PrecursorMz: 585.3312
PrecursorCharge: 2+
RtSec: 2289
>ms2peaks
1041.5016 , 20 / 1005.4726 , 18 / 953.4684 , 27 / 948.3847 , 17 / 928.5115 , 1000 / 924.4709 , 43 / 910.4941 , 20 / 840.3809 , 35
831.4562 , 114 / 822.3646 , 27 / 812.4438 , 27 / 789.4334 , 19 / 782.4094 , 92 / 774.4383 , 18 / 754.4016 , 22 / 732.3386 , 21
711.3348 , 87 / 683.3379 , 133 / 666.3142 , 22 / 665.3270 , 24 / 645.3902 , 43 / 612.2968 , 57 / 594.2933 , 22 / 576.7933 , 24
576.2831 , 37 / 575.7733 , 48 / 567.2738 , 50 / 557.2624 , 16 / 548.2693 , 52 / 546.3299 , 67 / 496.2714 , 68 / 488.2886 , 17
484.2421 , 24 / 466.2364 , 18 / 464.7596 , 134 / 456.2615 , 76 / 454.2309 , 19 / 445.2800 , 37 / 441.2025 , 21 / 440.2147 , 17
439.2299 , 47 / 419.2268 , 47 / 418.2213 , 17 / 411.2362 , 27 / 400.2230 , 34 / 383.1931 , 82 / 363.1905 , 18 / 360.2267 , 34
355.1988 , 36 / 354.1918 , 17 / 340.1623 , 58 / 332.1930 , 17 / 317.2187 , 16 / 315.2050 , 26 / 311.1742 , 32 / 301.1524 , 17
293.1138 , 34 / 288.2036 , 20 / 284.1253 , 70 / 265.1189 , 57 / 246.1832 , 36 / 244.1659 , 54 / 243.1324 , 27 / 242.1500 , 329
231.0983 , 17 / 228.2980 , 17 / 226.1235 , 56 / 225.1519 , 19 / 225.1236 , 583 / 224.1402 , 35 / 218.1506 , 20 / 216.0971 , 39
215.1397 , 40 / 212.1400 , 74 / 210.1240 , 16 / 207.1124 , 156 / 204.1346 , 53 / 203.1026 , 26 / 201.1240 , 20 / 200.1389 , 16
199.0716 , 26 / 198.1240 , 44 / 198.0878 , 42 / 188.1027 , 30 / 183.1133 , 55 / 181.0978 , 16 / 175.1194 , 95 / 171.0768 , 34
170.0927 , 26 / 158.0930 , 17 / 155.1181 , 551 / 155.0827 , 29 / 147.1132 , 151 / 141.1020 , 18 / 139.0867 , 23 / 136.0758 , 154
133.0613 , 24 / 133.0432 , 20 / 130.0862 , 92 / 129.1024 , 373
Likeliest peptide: (+26.02)-SKPGEVTQAVK
Probability: 75%
Interpreted peaks: 129.10 [y1-H2O] | 130.09 [y1-NH3] | 147.11 [y1] | 155.08 [int PG] | 183.11 [int VT-H2O] | 201.12 [int VT] | 224.14 [b2-H2O] | 225.12 [b2-NH3] | 242.15 [b2] | 246.18 [y2] | 284.13 [int PGE] | 301.15 [int TQA] | 317.22 [y3] | 354.19 [b7-H2O++] | 363.19 [b7++] | 383.19 [int PGEV] | 400.22 [int VTQA] | 418.22 [b8-H2O++] | 445.28 [y4] | 454.23 [b9-NH3++] | 464.76 [y9++] | 484.24 [int PGEVT] | 546.33 [y5] | 612.30 [int PGEVTQ] | 645.39 [y6] | 774.44 [y7] | 831.46 [y8] | 910.49 [y9-H2O] | 924.47 [b9] | 928.51 [y9]

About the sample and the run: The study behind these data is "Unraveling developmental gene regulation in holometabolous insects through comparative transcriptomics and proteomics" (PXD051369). The sample was sourced from Bombyx mori. Experimental condition: material: whole animal; time: egg, freshly laid (white); stage: egg. Enzyme: trypsin. MS2 spectra: HCD, acquired on Orbitrap Exploris 480.